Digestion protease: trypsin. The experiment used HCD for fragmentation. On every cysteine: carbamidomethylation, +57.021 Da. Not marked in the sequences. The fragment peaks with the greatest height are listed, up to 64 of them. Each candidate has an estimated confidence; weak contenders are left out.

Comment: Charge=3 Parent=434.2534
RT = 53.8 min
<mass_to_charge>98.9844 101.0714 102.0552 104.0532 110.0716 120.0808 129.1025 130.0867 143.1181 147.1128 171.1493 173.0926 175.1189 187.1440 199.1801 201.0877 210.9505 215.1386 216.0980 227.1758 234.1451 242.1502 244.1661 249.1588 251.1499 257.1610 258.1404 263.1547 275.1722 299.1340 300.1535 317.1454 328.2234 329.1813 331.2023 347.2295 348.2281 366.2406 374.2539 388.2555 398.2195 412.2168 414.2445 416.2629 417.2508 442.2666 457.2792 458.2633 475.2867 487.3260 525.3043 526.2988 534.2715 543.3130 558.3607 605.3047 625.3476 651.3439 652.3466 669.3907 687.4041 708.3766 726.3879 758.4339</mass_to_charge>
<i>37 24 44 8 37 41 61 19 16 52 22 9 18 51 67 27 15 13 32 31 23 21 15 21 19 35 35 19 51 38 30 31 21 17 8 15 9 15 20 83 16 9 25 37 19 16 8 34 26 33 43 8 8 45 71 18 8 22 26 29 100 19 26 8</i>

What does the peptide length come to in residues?
12 residues long.

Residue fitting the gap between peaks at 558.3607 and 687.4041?
Spacing 129.0434 -> glutamate (E), residue mass 129.0426.

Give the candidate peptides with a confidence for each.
{"LITNTAEAVLQK": "99%"}

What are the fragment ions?
y1 +K 147.11, y2 +Q 275.17, y3 +L 388.26, y4 +V 487.33, y4^2 244.17, y5 +A 558.36, y6 +E 687.40, y7 +A 758.43, b2 +LI 227.18, b3 +T 328.22, b4 +N 442.27, b5 +T 543.31, y1-H2O 129.10, y1-NH3 130.09, y2-H2O 257.16, y6-H2O 669.39, b5-H2O 525.30, a2 199.18, int(TNT-H2O) 299.13, int(EAV) 300.15, int(TNT) 317.15, int(ITN) 329.18, Q immonium 101.07, E immonium 102.06